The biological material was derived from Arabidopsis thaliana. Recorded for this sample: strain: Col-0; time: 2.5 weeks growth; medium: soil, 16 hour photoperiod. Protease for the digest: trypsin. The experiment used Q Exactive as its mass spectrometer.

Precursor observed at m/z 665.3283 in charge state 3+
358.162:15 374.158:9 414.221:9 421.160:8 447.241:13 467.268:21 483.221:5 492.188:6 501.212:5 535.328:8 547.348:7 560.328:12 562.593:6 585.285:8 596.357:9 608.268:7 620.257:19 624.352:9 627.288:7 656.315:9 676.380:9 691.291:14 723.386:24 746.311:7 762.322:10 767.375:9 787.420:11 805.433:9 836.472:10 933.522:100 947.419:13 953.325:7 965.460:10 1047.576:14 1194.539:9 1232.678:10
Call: M[Oxidation]VC[Propionamide]AQAANANPLYLHYK (confidence 0.70) or something unlisted (confidence 0.30)
Observed mass: 1992.963 Da
Fragment annotation:
  933.522 y(7)
  723.386 y(5)
  467.268 y(7) 2+
  620.257 b(5)
  691.291 b(6)
  1047.576 y(8)
  447.241 y(3)
  947.419 b(9)
  560.328 y(4)
  787.420 y(14) 2+
  762.322 b(7)
  836.472 y(6)
  624.352 internal-PLYLH
  421.160 b(3)
  492.188 b(4)